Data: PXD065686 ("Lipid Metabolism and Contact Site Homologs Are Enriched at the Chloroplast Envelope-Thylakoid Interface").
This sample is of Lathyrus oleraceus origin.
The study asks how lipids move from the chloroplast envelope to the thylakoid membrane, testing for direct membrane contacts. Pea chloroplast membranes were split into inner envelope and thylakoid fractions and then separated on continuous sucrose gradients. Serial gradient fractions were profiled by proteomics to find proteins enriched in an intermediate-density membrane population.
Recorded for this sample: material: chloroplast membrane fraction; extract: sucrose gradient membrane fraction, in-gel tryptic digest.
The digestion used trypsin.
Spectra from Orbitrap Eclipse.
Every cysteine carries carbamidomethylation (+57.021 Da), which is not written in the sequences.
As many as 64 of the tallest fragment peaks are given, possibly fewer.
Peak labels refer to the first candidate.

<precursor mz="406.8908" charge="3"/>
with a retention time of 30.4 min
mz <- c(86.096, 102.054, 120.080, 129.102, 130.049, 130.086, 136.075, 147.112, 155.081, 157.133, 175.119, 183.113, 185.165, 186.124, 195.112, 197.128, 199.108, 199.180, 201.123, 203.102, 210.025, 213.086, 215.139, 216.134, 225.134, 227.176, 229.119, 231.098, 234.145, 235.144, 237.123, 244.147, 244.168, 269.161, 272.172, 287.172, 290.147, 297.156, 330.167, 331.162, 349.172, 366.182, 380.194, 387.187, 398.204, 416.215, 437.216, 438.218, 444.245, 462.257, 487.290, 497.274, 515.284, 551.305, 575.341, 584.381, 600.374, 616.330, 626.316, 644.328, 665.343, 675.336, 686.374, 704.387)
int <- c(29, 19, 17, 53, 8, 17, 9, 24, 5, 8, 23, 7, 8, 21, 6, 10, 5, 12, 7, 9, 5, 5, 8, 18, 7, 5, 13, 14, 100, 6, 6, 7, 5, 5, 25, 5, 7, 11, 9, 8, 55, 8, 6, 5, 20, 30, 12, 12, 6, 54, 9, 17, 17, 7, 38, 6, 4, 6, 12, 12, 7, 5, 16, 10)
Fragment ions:
- y1, 147.112
- y2, 234.145
- y3, 349.172
- y4, 462.257
- y5, 575.341
- y6, 704.387
- b2, 186.124
- b3, 287.172
- b4, 416.215
- b5, 515.284
- b6, 644.328
- y1-H2O, 129.102
- y1-NH3, 130.086
- y2-H2O, 216.134
- y3-H2O, 331.162
- y4-H2O, 444.245
- y6-H2O, 686.374
- b3-H2O, 269.161
- b4-H2O, 398.204
- b5-H2O, 497.274
- b6-H2O, 626.316
- a5, 487.290
- a6, 616.330
- LL-CO internal, 199.180
- EV-CO internal, 201.123
- TE-CO internal, 203.102
- TE-H2O internal, 213.086
- LL internal, 227.176
- EV internal, 229.119
- TE internal, 231.098
- TEV internal, 330.167
- imm L/I, 86.096
- imm E, 102.054
First choice: GKTEVELLDSK, very high
Mods: none; Molecular formula: C52H91N13O20; Calculated monoisotopic mass: 1217.6503 Da; Precursor mass error: +0.2 ppm; Matched intensity: 72%; Bond coverage: 9 of 10; Observed mass: 1217.651 Da